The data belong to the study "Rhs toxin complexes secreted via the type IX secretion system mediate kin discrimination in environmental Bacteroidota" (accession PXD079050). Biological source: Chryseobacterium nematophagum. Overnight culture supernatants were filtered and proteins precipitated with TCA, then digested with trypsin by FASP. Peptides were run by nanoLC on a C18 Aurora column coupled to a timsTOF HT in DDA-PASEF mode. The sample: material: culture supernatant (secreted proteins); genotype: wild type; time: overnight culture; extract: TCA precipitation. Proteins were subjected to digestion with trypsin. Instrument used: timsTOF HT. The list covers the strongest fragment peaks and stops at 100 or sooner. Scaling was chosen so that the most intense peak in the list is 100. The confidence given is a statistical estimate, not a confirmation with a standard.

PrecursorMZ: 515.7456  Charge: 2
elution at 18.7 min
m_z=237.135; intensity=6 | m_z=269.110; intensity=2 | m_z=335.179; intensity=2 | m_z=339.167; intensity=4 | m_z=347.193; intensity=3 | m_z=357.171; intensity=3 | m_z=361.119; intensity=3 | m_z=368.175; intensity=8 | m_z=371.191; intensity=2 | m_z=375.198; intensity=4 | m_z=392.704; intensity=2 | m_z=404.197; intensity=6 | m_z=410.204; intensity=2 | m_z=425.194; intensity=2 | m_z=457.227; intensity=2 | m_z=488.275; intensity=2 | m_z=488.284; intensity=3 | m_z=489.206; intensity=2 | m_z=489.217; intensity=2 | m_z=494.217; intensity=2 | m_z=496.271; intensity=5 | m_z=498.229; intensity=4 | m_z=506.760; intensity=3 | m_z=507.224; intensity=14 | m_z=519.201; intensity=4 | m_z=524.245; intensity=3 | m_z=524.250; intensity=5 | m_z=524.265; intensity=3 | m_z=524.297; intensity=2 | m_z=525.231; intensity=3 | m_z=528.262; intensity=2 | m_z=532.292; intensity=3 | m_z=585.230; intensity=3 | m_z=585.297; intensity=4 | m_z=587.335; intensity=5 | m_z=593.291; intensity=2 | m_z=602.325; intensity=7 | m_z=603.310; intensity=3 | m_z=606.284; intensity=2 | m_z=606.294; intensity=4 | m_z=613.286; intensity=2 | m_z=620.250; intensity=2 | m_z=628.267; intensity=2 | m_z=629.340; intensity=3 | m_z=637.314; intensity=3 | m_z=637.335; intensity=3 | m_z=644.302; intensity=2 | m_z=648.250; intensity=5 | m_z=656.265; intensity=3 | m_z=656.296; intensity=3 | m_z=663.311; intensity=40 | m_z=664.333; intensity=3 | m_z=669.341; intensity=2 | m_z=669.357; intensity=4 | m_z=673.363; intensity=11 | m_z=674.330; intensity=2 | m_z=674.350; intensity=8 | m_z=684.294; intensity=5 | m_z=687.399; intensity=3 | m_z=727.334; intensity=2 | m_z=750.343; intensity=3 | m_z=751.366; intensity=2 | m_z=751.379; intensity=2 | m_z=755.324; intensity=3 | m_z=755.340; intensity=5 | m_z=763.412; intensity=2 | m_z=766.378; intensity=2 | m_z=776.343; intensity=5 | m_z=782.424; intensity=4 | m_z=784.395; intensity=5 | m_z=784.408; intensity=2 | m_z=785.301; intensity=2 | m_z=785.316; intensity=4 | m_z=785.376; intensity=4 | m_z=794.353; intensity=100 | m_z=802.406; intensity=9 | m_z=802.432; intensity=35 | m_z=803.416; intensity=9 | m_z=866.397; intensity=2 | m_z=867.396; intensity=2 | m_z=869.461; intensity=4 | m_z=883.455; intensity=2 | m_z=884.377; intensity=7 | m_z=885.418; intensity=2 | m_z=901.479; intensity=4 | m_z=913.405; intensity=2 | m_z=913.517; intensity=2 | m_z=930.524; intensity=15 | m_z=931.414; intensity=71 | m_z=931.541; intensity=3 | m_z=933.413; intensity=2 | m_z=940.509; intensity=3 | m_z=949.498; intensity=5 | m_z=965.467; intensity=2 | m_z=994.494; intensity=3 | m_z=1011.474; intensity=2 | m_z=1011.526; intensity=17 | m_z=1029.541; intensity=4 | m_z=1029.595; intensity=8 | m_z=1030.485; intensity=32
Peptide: VHMGVC[Carbamidomethyl]AEK
ID confidence: near certain
Modifications: carbamidomethylation on C6; Formula: C42H71N13O13S2; Theoretical neutral mass: 1029.4736 Da; Precursor error: +3.0 ppm; Cleavages seen: 8 of 8; Measured neutral mass: 1029.477 Da
Fragment assignments: {"794.353": "y7", "931.414": "y8", "663.311": "y6", "1030.485": "prec", "507.224": "y4", "368.175": "b3", "884.377": "b8", "237.135": "b2", "496.271": "a5", "776.343": "y7-H2O", "755.340": "b7", "684.294": "b6", "606.294": "y5", "361.119": "internal-C[Carbamidomethyl]AE", "524.265": "b5", "347.193": "y3", "489.217": "y4-H2O", "269.110": "internal-HM", "913.405": "y8-H2O", "727.334": "a7", "425.194": "b4"}